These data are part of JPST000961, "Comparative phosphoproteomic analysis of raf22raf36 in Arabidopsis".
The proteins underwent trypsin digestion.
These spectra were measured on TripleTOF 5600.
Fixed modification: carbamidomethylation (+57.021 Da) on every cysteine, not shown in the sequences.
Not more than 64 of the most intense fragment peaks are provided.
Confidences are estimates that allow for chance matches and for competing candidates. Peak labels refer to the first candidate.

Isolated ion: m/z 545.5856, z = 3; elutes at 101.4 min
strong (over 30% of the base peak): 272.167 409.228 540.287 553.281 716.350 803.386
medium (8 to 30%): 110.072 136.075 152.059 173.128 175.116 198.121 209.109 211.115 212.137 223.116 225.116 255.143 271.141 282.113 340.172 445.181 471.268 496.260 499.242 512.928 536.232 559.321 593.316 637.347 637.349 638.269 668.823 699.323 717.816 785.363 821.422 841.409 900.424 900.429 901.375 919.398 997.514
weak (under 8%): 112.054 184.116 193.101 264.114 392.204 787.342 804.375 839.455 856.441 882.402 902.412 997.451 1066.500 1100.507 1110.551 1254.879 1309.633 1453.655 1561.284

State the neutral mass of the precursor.
Evaluating 3 × (m/z − 1.00728) gives 1633.735 Da.

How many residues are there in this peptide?
Residue count: 14.

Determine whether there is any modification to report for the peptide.
Yes (phosphorylation on S5).

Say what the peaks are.
175.116 y1 +R, 272.167 y2 +P, 409.228 y3 +H, 496.260 y4 +S, 553.281 y5 +G, 716.350 y6 +Y, 803.386 y7 +S, 900.429 y8 +P, 499.242 y9^2+ +P, 717.816 y12^2+ +NRS[Phospho], 471.268 b4, 638.269 b5 +S[Phospho], 919.398 b8 +PPS, 255.143 y2-NH3, 392.204 y3-NH3, 699.323 y6-NH3, 785.363 y7-H2O, 882.402 y8-H2O, 1066.500 y10-H3PO4, 668.823 y12-H3PO4^2+, 540.287 b5-H3PO4, 637.347 b6-H3PO4, 821.422 b8-H3PO4, 901.375 b8-H2O, 173.128 a2, 512.928 p-H3PO4^3+, 445.181 internal YGSH, 110.072 imm(H), 136.075 imm(Y)

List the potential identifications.
SLNRS[Phospho]PPSYGSHPR 0.99

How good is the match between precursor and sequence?
The theoretical value, m/z 545.5860, yields a relative error of -0.8 ppm.

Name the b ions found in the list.
b4, b5 and b8.

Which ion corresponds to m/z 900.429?
mz=900.429; ion=y8; description=the last 8 residues (PSYGSHPR), charge 1+

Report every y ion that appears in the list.
y1, y2, y3, y4, y5, y6, y7, y8, y9 and y12.